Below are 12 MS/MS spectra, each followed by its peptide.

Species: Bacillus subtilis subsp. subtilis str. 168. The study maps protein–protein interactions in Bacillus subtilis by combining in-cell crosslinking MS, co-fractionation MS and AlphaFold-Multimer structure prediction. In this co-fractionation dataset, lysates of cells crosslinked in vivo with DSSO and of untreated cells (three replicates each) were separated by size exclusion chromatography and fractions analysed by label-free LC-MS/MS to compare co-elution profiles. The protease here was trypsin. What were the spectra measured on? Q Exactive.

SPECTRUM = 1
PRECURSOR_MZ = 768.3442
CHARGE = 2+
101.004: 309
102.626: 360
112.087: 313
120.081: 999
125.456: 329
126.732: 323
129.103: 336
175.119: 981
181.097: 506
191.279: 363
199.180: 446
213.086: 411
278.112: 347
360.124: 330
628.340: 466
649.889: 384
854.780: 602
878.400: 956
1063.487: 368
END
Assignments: 175.119 y1 | 878.400 y8 | 1063.487 y10 | 360.124 b3 | 628.340 y6-CH4SO | 181.097 b2-CH4SO | 112.087 Imm-R-NH3
Plausible peptides: {"M[+15.9949]PDLNAADVEAAM[+15.9949]R": 0.90}
Mass error: -1.1 ppm
Observed mass: 1534.674 Da

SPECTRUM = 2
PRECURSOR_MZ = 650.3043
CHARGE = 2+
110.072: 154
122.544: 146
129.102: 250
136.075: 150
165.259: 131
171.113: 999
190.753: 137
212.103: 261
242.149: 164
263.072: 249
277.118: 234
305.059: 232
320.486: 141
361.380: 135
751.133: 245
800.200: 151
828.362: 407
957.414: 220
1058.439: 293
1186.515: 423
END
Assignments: 828.362 y6 | 957.414 y7 | 1058.439 y8 | 1186.515 y10 | 171.113 b2 | 242.149 b3 | 136.075 Imm-Y
Plausible peptides: {"IGATESQC[+71.0371]TYR": 0.90}
Observed mass: 1298.594 Da

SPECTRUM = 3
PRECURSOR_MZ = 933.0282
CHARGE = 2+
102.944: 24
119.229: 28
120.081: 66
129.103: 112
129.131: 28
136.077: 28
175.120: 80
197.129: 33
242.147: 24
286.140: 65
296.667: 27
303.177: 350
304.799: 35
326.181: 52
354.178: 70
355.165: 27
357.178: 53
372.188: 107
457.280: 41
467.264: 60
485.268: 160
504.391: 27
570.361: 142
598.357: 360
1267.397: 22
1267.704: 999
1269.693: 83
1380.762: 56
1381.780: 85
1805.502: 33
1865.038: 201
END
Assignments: 175.120 y1 | 303.177 y2 | 1267.704 y11 | 1380.762 y12 | 372.188 b4 | 485.268 b5 | 598.357 b6 | 354.178 b4-H2O | 355.165 b4-NH3 | 467.264 b5-H2O | 457.280 a5 | 570.361 a6 | 1865.038 precursor | 286.140 int. GDI | 357.178 int. AGDI
Plausible peptides: {"KAGDIIPEVVNVLVDQR": 0.90}
Mass error: +0.0 ppm
Observed mass: 1864.042 Da

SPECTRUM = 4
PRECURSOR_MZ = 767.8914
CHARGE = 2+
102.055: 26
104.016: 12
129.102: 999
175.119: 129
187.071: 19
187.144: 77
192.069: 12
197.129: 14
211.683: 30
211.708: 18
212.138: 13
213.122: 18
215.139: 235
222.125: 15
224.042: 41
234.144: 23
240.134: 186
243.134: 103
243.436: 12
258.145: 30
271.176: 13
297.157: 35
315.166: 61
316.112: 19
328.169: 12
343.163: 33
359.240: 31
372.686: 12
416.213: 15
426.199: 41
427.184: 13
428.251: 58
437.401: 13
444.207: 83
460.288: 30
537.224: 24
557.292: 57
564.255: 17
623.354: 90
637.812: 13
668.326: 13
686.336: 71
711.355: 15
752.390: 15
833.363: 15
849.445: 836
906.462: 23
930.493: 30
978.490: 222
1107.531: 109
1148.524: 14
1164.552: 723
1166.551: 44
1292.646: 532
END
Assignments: 175.119 y1 | 359.240 y3 | 460.288 y4 | 623.354 y5 | 752.390 y6 | 849.445 y7 | 978.490 y8 | 1107.531 y9 | 1164.552 y10 | 1292.646 y11 | 711.355 y12++ | 243.134 b2 | 428.251 b4 | 557.292 b5 | 686.336 b6 | 271.176 y2-NH3 | 668.326 b6-H2O | 215.139 a2 | 187.071 int. GE | 240.134 int. EK-H2O | 258.145 int. EK | 297.157 int. EKG-H2O | 315.166 int. EKG | 316.112 int. GEE | 444.207 int. EKGE | 102.055 Imm-E
Plausible peptides: {"LEKGEEPEYTALR": 0.99}
Mass error: +0.5 ppm
Observed mass: 1533.768 Da

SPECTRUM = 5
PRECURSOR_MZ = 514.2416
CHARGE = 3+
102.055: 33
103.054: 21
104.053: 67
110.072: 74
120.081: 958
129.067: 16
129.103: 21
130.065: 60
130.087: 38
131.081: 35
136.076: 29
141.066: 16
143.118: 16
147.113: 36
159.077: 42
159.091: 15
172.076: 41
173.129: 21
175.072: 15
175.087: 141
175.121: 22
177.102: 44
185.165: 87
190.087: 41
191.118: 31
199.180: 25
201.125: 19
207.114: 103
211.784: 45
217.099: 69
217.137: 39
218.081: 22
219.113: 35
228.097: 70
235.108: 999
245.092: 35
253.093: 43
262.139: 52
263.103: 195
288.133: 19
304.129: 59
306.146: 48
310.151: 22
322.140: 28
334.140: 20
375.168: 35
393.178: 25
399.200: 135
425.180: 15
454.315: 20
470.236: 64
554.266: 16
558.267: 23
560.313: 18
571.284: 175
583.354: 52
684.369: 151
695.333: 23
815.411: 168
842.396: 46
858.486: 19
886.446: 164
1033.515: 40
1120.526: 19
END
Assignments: 147.113 y1 | 262.139 y2 | 399.200 y3 | 470.236 y4 | 571.284 y5 | 684.369 y6 | 815.411 y7 | 886.446 y8 | 1033.515 y9 | 263.103 b2 | 334.140 b3 | 129.103 y1-H2O | 130.087 y1-NH3 | 245.092 b2-H2O | 235.108 a2 | 306.146 a3 | 131.081 int. AS-CO | 141.066 int. AS-H2O | 159.077 int. AS | 175.072 int. SS | 191.118 int. FA-CO | 219.113 int. FA | 253.093 int. HD | 304.129 int. SSF-H2O | 310.151 int. TAH | 322.140 int. SSF | 393.178 int. FASS | 425.180 int. TAHD | 104.053 Imm-M | 110.072 Imm-H | 120.081 Imm-F
Plausible peptides: {"DFASSFAMITAHDK": 0.99}
Mass error: +0.1 ppm
Observed mass: 1539.703 Da

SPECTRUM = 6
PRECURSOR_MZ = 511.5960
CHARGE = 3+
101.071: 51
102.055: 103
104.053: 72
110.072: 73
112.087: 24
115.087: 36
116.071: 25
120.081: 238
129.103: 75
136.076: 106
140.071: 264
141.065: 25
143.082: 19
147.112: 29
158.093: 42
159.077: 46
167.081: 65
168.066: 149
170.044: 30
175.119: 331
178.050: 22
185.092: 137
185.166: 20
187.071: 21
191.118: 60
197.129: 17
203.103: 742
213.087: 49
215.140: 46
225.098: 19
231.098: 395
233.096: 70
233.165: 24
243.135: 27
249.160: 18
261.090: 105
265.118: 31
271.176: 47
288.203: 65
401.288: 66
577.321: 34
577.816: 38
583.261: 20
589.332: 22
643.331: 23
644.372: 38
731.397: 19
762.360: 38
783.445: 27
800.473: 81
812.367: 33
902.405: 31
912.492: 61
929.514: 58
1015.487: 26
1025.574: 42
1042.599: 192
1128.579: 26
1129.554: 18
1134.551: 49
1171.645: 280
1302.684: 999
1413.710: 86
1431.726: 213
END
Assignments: 175.119 y1 | 288.203 y2 | 401.288 y3 | 644.372 y5 | 800.473 y6 | 929.514 y7 | 1042.599 y8 | 1171.645 y9 | 1302.684 y10 | 1431.726 y11 | 231.098 b2 | 158.093 y1-NH3 | 271.176 y2-NH3 | 783.445 y6-NH3 | 912.492 y7-NH3 | 1025.574 y8-NH3 | 577.321 y9-H2O++ | 577.816 y9-NH3++ | 643.331 y10-NH3++ | 1413.710 y11-H2O | 213.087 b2-H2O | 203.103 a2 | 215.140 int. EI-CO | 233.096 int. EM-CO | 243.135 int. EI | 261.090 int. EM | 102.055 Imm-E | 104.053 Imm-M | 112.087 Imm-R-NH3
Plausible peptides: {"TEMEIERNELLR": 0.99}
Mass error: -0.2 ppm
Observed mass: 1531.766 Da

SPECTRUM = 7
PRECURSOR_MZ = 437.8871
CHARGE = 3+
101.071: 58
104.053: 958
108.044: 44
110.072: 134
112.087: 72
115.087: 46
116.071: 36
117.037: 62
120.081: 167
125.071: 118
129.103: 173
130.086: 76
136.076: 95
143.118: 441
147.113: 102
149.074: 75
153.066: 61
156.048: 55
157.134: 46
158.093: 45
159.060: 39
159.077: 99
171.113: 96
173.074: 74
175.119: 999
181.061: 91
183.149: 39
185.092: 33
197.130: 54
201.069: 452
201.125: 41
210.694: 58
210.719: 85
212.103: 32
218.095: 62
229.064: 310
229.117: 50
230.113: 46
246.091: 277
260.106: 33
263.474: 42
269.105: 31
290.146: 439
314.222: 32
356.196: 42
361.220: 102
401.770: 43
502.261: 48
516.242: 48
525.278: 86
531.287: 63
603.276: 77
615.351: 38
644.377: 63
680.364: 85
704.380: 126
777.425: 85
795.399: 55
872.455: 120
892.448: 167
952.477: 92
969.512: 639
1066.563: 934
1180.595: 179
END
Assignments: 175.119 y1 | 290.146 y2 | 516.242 y4 | 603.276 y5 | 872.455 y7 | 969.512 y8 | 1066.563 y9 | 356.196 y9+++ | 246.091 b2 | 158.093 y1-NH3 | 952.477 y8-NH3 | 525.278 y9-NH3++ | 229.064 b2-NH3 | 218.095 a2 | 185.092 int. SP | 212.103 int. NP | 104.053 Imm-M | 112.087 Imm-R-NH3
Plausible peptides: {"MNPPLRSPEDR": 0.99}
Mass error: -0.5 ppm
Observed mass: 1310.639 Da

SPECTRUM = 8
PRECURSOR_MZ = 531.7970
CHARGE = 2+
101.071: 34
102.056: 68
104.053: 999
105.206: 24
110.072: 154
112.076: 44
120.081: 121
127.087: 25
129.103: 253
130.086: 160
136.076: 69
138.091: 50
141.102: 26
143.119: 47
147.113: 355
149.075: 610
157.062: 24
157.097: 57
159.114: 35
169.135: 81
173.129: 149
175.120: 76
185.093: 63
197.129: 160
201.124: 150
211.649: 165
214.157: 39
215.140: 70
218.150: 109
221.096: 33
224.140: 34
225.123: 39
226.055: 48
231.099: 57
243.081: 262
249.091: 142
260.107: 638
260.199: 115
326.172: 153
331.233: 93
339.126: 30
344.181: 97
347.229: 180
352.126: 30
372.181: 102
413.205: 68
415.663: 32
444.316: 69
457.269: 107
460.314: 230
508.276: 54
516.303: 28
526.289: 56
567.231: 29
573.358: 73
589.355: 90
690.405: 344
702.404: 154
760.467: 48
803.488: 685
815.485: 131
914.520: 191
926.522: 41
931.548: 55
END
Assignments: 147.113 y1 | 260.199 y2 | 347.229 y3 | 460.314 y4 | 589.355 y5 | 690.405 y6 | 803.488 y7 | 931.548 y8 | 260.107 b2 | 129.103 y1-H2O | 130.086 y1-NH3 | 914.520 y8-NH3 | 457.269 y8-H2O++ | 243.081 b2-NH3 | 173.129 int. LS-CO | 197.129 int. LT-H2O | 201.124 int. LS | 215.140 int. LT | 231.099 int. TE | 326.172 int. LTE-H2O | 344.181 int. LTE | 101.071 Imm-Q | 102.056 Imm-E | 104.053 Imm-M
Plausible peptides: {"MQLTELSIK": 0.99}
Mass error: +0.3 ppm
Observed mass: 1061.579 Da

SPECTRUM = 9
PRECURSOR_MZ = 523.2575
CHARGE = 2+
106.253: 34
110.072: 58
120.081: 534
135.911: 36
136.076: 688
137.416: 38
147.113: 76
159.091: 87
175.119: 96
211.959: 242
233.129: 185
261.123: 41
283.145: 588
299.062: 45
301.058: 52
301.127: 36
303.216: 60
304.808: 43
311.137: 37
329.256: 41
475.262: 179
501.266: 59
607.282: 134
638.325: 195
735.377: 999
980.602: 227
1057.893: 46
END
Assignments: 147.113 y1 | 303.216 y2 | 475.262 y4 | 638.325 y5 | 735.377 y6 | 311.137 b2 | 283.145 a2 | 233.129 int. YP-CO | 261.123 int. YP | 120.081 Imm-F | 136.076 Imm-Y
Plausible peptides: {"FYPYGDRK": 0.98}
Mass error: -2.3 ppm
Observed mass: 1044.500 Da

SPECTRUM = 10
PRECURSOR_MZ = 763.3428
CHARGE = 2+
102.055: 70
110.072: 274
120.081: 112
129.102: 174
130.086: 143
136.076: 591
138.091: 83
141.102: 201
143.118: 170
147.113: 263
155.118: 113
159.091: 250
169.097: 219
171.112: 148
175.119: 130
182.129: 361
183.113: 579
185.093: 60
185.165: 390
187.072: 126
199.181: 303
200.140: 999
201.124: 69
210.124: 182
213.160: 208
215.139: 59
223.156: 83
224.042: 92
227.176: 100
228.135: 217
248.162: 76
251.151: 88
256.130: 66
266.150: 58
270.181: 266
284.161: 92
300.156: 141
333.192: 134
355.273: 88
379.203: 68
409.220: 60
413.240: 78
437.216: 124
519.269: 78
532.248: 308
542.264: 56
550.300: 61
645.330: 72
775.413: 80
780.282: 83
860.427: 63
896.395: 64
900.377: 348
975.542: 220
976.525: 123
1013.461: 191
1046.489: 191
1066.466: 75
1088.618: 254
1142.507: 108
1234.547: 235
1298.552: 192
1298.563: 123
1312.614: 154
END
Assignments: 147.113 y1 | 333.192 y2 | 519.269 y3 | 896.395 y6 | 1298.552 y10 | 228.135 b2 | 129.102 y1-H2O | 130.086 y1-NH3 | 1066.466 y8-CH4SO | 1234.547 y10-CH4SO | 210.124 b2-H2O | 200.140 a2 | 256.130 int. PAS | 120.081 Imm-F | 159.091 Imm-W
Plausible peptides: {"QVPASM[+15.9949]FDDWWK": 0.90}
Mass error: +0.2 ppm
Observed mass: 1524.671 Da

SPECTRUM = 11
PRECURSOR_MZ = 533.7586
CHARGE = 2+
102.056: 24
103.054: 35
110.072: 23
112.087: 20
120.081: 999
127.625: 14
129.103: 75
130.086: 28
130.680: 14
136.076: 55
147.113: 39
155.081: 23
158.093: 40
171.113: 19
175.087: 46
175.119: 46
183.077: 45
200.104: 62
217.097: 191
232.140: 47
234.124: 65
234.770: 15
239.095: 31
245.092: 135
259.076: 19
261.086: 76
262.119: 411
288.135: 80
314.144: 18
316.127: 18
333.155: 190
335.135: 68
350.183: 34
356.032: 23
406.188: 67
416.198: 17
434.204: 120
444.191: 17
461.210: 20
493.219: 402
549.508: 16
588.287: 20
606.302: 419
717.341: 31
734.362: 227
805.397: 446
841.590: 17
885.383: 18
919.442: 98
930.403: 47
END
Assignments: 175.119 y1 | 232.140 y2 | 406.188 y3 | 493.219 y4 | 606.302 y5 | 734.362 y6 | 805.397 y7 | 919.442 y8 | 262.119 b2 | 333.155 b3 | 461.210 b4 | 158.093 y1-NH3 | 588.287 y5-H2O | 717.341 y6-NH3 | 245.092 b2-NH3 | 316.127 b3-NH3 | 444.191 b4-NH3 | 234.124 a2 | 200.104 int. AQ | 314.144 int. NAQ | 112.087 Imm-R-NH3 | 120.081 Imm-F
Plausible peptides: {"FNAQLSC[+71.0371]GR": 0.90}
Observed mass: 1065.503 Da

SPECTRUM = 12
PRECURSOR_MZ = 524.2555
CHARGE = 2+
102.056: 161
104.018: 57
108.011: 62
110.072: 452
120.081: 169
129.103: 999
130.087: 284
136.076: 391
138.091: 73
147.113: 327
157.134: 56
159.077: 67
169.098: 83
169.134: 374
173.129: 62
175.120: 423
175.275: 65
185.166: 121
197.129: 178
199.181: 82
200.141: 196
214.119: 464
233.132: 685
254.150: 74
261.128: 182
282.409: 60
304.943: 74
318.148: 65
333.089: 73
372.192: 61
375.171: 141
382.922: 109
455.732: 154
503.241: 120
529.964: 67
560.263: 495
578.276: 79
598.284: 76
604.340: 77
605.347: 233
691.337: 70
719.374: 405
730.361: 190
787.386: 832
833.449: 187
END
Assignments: 175.120 y1 | 503.241 y4 | 560.263 y5 | 730.361 y7 | 787.386 y8 | 261.128 b2 | 318.148 b3 | 375.171 b4 | 197.129 b2-CH4SO | 254.150 b3-CH4SO | 233.132 a2
Plausible peptides: {"M[+15.9949]LGGIGPC[+71.0371]GR": 0.90}
Observed mass: 1046.496 Da